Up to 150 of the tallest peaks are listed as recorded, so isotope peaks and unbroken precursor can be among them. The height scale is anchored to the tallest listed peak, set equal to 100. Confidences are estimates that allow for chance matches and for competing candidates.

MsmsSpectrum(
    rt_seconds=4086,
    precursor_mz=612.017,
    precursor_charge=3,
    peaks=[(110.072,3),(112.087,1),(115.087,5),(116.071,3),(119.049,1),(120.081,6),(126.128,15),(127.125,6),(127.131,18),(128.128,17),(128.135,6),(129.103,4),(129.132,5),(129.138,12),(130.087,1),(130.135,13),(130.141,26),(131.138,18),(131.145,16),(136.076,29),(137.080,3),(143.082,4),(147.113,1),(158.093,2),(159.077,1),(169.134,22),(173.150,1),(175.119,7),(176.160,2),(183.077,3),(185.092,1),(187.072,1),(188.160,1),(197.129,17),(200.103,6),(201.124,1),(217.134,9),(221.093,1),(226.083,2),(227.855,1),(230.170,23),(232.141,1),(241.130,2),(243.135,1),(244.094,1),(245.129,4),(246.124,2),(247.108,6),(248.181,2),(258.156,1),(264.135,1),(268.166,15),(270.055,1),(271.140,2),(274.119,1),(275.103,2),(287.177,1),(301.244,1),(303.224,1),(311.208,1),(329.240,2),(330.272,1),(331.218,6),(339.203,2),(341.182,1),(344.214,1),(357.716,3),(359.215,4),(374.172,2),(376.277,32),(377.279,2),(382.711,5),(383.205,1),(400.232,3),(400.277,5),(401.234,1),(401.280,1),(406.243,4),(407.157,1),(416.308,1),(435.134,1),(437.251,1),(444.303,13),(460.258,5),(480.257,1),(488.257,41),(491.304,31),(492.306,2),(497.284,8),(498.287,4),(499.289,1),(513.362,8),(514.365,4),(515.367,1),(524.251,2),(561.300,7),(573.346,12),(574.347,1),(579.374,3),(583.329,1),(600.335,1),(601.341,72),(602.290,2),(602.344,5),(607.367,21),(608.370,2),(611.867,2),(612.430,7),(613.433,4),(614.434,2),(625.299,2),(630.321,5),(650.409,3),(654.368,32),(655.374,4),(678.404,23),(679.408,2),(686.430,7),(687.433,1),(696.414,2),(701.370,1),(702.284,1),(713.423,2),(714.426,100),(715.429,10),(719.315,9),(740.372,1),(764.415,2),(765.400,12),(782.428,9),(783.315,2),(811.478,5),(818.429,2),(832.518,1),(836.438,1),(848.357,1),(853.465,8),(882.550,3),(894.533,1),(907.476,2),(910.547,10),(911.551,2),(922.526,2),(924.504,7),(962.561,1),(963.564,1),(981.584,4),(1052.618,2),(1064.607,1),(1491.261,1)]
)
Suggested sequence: [TMT6plex]-EEIIPVAAQYDK[TMT6plex]
Certainty: confident
Mods: a TMT 6/10/11-plex tag on the N-terminus and a TMT 6/10/11-plex tag on K12
Formula: C78[13C]8H138N16[15N]2O25
Calculated mass: 1833.0290 Da
Matched intensity: 73%
Bond coverage: 11 of 11
Protein: Medium-chain specific acyl-CoA dehydrogenase, mitochondrial (Mcad, Q9VSA3)
Residues: 54-65
Organism: Drosophila melanogaster
Order not fixed by the main ion series: none
Marked peaks: 714.43 [b4] | 601.34 [b3] | 488.26 [b2] | 654.37 [y3] | 376.28 [y1] | 491.30 [y2] | 136.08 [imm. Y] | 130.14 [reporter] | 230.17 [cleaved tag] | 169.13 [int. PV-CO] | 131.14 [reporter] | 127.13 [reporter] | 128.13 [reporter] | 197.13 [int. PV] | 131.15 [reporter] | 126.13 [reporter] | 268.17 [int. PVA] | 130.14 [reporter] | 129.14 [reporter] | 765.40 [y4-NH3] | 573.35 [a3] | 715.43 [b4 isotope] | 910.55 [b6] | 782.43 [y4] | 853.47 [y5] | 924.50 [y6] | 686.43 [a4] | 331.22 [a1] | 128.14 [reporter] | 200.10 [int. AQ] | 127.13 [reporter] | 129.13 [reporter] | 460.26 [a2] | 115.09 [int. AA-CO] | 602.34 [b3 isotope] | 811.48 [b5] | 382.71 [y4-H2O²⁺] | 143.08 [int. AA] | 359.22 [b1] | 655.37 [y3 isotope] | 981.58 [b7] | 137.08 [imm. Y isotope] | 882.55 [a6] | 492.31 [y2 isotope] | 907.48 [y6-NH3] | 696.41 [b4-H2O] | 1052.62 [b8] | 911.55 [b6 isotope] | 271.14 [int. AAQ] | 377.28 [y1 isotope] | 339.20 [int. PVAA] | 764.42 [y4-H2O] | 574.35 [a3 isotope] | 383.21 [y4-NH3²⁺] | 687.43 [a4 isotope] | 836.44 [y5-NH3] | 583.33 [b3-H2O] | 243.14 [int. EI] | 407.16 [int. QYD]

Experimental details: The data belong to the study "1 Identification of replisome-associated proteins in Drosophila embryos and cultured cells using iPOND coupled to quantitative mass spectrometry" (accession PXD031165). Source organism: Drosophila melanogaster. Experimental condition: extract: iPOND streptavidin pull-down of EdU-labelled nascent chromatin; multiplexed conditions: EdU pulse and thymidine chase replicates. The protease here was trypsin. Ion dissociation was performed by HCD.